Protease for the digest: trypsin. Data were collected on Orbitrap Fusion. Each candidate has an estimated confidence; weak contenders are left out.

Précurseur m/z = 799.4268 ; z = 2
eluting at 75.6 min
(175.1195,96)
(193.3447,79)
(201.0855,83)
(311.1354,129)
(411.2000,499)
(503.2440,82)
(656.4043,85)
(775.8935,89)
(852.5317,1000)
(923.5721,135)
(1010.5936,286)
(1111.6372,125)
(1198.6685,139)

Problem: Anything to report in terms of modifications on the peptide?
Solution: The answer is no.

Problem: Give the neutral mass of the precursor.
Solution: First m/z − 1.00728, then × 2: 1596.839 Da.

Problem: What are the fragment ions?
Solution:
175.12: y1
656.40: y6
852.53: y8
923.57: y9
1010.59: y10
1111.64: y11
1198.67: y12
201.09: b2
311.14: b4-18

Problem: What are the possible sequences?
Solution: EAAGASTSAPVASPLLR
Estimated probability: 99%
Could also be: none in contention